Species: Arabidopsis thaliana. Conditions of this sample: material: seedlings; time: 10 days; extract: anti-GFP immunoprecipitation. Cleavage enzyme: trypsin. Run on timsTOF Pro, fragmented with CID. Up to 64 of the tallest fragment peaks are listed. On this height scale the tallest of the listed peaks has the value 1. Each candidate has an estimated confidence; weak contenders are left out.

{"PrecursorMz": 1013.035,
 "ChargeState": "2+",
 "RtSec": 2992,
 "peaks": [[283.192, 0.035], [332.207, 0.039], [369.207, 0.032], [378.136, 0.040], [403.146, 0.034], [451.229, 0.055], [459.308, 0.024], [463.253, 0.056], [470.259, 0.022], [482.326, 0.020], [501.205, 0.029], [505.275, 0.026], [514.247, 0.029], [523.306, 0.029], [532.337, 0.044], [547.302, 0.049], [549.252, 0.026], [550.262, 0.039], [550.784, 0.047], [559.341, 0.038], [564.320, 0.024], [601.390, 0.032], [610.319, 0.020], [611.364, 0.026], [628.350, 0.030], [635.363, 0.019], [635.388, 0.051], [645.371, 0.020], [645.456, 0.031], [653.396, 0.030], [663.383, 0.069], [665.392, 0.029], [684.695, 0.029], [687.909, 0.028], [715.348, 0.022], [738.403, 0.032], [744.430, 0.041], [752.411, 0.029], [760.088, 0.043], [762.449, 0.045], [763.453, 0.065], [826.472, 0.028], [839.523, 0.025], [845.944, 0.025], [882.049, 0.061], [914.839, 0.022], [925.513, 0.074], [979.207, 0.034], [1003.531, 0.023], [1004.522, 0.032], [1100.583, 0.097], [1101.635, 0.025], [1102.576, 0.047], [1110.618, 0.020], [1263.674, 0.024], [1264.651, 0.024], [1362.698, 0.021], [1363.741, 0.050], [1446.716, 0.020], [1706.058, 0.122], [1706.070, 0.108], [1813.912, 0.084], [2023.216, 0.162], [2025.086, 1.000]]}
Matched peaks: 532.337 (y4), 752.411 (y6 +YG), 1003.531 (y8 +HN), 1100.583 (y9 +P), 550.784 (y9²⁺), 1362.698 (y11 +VY), 738.403 (y12²⁺ +I), 463.253 (b4), 663.383 (b6 +SI), 762.449 (b7 +V), 925.513 (b8 +Y), 645.371 (b6-H2O), 744.430 (b7-H2O), 635.388 (a6), 1004.522 (p-NH3²⁺), 2025.086 (p)
Call: VLYSSIVYPHNYGFIPR
Certainty: 0.80
Other candidates: ILYSSVVYPHNYGFIPR 0.05
More than one peptide fits the precursor and some of the fragments.
Precursor neutral mass: 2024.055 Da